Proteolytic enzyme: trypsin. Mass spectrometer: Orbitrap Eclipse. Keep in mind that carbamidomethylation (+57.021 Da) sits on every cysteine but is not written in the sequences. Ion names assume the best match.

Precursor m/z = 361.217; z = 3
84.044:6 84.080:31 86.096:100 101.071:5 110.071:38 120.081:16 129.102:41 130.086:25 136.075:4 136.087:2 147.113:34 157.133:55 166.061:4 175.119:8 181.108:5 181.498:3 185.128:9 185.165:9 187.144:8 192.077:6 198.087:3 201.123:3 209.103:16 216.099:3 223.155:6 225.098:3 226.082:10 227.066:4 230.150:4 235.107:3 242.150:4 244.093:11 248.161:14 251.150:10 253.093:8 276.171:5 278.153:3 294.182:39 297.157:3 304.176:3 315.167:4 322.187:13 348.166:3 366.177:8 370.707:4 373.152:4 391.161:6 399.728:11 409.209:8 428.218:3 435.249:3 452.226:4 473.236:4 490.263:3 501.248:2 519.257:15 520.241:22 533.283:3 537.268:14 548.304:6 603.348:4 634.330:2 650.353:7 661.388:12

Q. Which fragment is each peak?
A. y1 +K at 147.113, y2 +T at 248.161, y5 +NSV at 548.304, y6 +L at 661.388, y7 2+ +H at 399.728, y8 2+ +A at 435.249, y1-H2O at 129.102, y1-NH3 at 130.086, y2-H2O at 230.150, a2 at 185.165, int(LNS-H2O) at 297.157, int(LNS) at 315.167, int(LAH) at 322.187, int(HLNS) at 452.226, immonium K-NH3 at 84.080, immonium L/I at 86.096, immonium H at 110.071

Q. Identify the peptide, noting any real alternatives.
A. VLAHLNSVTK (prob. 0.99)

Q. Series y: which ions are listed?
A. y1, y2, y5, y6, y7 and y8.

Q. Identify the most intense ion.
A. The ion immonium L/I gives the peak at m/z 86.096; it corresponds to the immonium ion of leucine or isoleucine.

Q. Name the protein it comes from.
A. Heat shock protein HSP60 (HSP60, A0A125YNH2), residues 149 to 158.

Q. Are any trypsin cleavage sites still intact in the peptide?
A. None.